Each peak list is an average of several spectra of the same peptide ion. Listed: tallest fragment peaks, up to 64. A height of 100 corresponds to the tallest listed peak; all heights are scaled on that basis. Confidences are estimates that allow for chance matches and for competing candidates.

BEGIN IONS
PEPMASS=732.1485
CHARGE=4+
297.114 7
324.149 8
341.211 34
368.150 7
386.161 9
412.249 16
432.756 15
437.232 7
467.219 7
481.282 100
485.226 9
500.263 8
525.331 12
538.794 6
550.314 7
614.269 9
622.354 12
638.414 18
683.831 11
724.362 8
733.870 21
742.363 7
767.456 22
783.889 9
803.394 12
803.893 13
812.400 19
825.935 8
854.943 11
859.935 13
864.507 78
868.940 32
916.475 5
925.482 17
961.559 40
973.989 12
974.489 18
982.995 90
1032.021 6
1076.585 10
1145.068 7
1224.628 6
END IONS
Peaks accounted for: 481.28 y9++ | 983.00 b18++ | 864.51 y8 | 961.56 y9 | 341.21 y3 | 868.94 b16++ | 767.46 y7 | 812.40 b15++ | 638.41 y6 | 974.49 b18-NH3++ | 925.48 b17++ | 412.25 y4 | 432.76 y8++ | 803.89 b15-H2O++ isotope | 859.94 b16-H2O++ | 973.99 b18-H2O++ | 803.39 b15-H2O++ | 525.33 y5 | 683.83 b12++ | 1076.59 y10 | 783.89 b14++ | 386.16 b4 | 485.23 b5 | 614.27 b6 | 324.15 int PPE | 724.36 int PIYNHV | 368.15 b4-H2O | 550.31 int PPELI | 467.22 b5-H2O | 297.11 b3-H2O | 742.36 b7 | 437.23 int PPEL | 538.79 y10++ | 916.48 b17-H2O++
Possible sequences: {"EGQAVEKPIYNHVTGLLDPPELIAPPK": 0.99}
PTMs: none
Elemental formula: C134H213N33O40
Calculated mass: 2924.5648 Da
Share of listed intensity explained: 90%
Order not fixed by the main ion series: E1-A4, P8-H12, V13-T14, P25-K27

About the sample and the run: Species of origin: Zea mays. Fragmentation type: CID.